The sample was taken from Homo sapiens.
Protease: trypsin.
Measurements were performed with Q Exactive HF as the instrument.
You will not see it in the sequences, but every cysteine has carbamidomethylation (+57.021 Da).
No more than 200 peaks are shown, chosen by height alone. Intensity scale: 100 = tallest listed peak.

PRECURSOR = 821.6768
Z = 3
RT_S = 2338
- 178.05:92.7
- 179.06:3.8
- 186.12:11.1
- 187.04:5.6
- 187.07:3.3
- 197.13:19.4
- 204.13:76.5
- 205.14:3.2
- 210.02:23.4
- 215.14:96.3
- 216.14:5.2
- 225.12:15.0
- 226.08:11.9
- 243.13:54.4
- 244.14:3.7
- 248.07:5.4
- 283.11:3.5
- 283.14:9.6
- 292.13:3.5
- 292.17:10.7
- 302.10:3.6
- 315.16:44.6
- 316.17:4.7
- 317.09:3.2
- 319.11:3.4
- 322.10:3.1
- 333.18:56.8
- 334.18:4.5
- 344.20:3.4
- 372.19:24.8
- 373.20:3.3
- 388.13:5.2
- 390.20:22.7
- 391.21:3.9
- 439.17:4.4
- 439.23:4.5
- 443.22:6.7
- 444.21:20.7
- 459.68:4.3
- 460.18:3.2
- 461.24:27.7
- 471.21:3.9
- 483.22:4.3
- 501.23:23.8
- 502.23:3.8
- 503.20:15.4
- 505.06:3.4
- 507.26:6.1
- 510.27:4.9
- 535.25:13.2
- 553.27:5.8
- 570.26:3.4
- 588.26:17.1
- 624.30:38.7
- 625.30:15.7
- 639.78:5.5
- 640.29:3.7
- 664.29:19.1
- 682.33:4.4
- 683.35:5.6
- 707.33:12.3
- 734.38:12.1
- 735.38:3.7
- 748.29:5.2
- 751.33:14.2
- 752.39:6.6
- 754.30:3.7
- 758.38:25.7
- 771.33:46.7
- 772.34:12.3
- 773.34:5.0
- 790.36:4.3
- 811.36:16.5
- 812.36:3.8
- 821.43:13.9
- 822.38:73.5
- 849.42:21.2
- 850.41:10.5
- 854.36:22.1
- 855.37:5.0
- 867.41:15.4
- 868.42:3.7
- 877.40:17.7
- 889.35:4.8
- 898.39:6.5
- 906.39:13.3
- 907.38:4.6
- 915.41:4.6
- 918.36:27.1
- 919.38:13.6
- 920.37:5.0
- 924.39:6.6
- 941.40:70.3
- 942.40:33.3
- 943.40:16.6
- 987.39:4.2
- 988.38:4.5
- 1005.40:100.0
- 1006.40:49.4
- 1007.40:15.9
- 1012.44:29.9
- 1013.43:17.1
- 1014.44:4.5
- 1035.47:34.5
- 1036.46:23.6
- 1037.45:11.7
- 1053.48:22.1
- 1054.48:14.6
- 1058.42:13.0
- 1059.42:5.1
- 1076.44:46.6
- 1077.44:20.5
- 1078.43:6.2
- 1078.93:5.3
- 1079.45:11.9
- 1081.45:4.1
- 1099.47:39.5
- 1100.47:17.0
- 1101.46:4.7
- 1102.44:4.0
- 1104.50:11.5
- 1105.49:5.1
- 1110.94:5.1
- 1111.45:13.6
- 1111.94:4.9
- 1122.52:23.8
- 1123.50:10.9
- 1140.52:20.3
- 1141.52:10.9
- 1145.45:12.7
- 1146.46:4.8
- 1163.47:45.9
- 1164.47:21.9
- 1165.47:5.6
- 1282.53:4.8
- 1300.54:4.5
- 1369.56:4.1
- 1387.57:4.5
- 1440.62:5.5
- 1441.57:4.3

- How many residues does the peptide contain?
  Number of residues: 21.

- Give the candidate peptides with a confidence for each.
    ELFYKADGESCSASM(+15.99)M(+15.99)YQEGK (prob. 99%)

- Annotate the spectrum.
  1005.40 is y8 | 215.14 is a2 | 204.13 is y2 | 941.40 is y8-64 | 333.18 is y3 | 243.13 is b2 | 1006.40 is y8+i | 771.33 is y6 | 1076.44 is y9 | 1163.47 is y10 | 315.16 is y3-18 | 1099.47 is y10-64 | 624.30 is y5 | 1035.47 is b9-18 | 942.40 is y8-64+i | 1012.44 is y9-64 | 461.24 is y4 | 918.36 is y7 | 372.19 is b3-18 | 1122.52 is b10-18 | 390.20 is b3 | 1053.48 is b9 | 854.36 is y7-64 | 1164.47 is y10+i | 849.42 is b7-18 | 444.21 is y4-17 | 1077.44 is y9+i | 1140.52 is b10 | 1013.43 is y9-64+i | 943.40 is y8-64+2i | 1007.40 is y8+2i | 625.30 is y5+i | 503.20 is y8^2 | 867.41 is b7 | 225.12 is b2-18 | 535.25 is b4-18 | 1058.42 is y9-18 | 1145.45 is y10-18 | 772.34 is y6+i | 707.33 is y6-64 | 734.38 is b6-18 | 186.12 is y2-18 | 1141.52 is b10+i | 1123.50 is b10-17 | 292.17 is internal-YK | 850.41 is b7-18+i | 443.22 is y4-18 | 752.39 is b6 | 1078.43 is y9+2i | 553.27 is b4 | 1165.47 is y10+2i | 1440.62 is b13-18 | 248.07 is internal-SC | 216.14 is a2+i | 1059.42 is y9-18+i | 1110.94 is y19^2 | 920.37 is b16^2 | 855.37 is y7-64+i | 773.34 is y6+2i | 1146.46 is y10-18+i | 1282.53 is b11-18 | 316.17 is y3-18+i | 1300.54 is b11 | 1387.57 is b12 | 988.38 is y8-17 | 1014.44 is y9-64+2i | 334.18 is y3+i | 439.23 is internal-FYK | 439.17 is internal-M(+15.99)YQ | 459.68 is y7^2 | 1441.57 is b13-17 | 987.39 is y8-18 | 1369.56 is b12-18 | 1102.44 is y19-17^2 | 471.21 is y8-64^2 | 391.21 is b3+i | 244.14 is b2+i | 754.30 is y6-17 | 868.42 is b7+i | 735.38 is b6-18+i | 302.10 is internal-DGE | 292.13 is internal-YQ | 319.11 is internal-CSA | 373.20 is b3-18+i | 187.07 is internal-AD | 205.14 is y2+i

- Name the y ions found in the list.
  y2, y3, y4, y5, y6, y7, y8, y9, y10 and y19.